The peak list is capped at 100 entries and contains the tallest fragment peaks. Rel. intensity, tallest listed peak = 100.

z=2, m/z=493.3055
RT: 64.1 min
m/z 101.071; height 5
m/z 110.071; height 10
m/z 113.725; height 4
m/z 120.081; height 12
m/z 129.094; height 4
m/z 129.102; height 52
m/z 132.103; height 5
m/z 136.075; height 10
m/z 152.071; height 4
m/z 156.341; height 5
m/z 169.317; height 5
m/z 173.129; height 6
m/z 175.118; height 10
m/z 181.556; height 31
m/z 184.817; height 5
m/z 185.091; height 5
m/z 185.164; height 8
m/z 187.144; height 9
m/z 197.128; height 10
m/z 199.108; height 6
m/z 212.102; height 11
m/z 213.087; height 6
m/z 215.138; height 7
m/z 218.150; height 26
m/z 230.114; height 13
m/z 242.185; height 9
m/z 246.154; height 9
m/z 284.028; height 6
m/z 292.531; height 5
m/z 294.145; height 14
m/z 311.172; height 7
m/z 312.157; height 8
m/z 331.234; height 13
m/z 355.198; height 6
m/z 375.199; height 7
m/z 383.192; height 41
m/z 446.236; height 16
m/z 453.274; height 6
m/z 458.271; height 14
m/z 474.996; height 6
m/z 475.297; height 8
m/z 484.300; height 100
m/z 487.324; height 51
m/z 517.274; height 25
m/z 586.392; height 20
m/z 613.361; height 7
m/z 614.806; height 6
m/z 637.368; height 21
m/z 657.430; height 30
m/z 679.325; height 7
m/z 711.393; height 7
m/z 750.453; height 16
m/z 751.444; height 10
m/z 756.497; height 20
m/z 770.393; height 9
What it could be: {"QTVAVGVIKA": 0.99}
Modifications: none; Elemental formula: C44H80N12O13; Error: -0.3 ppm; Matched intensity: 51%; Bond coverage: 6 of 9; Taxon: Mus musculus; Precursor neutral mass: 984.596 Da; Termini: one end was not made by the enzyme
Peak labels: 218.150 = y2+; 331.234 = y3+; 487.324 = y5+; 586.392 = y6+; 657.430 = y7+; 756.497 = y8+; 230.114 = b2+; 212.102 = b2-H2O+; 213.087 = b2-NH3+; 311.172 = b3-H2O+; 312.157 = b3-NH3+; 383.192 = b4-NH3+; 637.368 = b7-H2O+; 750.453 = b8-H2O+; 101.071 = a1+; 484.300 = precursor-H2O++; 242.185 = internal IK

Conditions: The specimen is from Mus musculus. Immortalized mouse bone-marrow-derived macrophages were stimulated with hexa-acylated Kdo2-lipid A or tetra-acylated lipid IVa extracellularly, by transfection, or by Pam3CSK4 priming followed by transfection (non-canonical inflammasome stimulation), and profiled by label-free proteomics. These runs are a pilot comparing acyloxyacyl hydrolase (AOAH) knockout and wild-type macrophages under double stimulation with Kdo2-lipid A. The sample was digested using trypsin. Fragment spectra were generated by HCD and measured on LTQ Orbitrap Elite.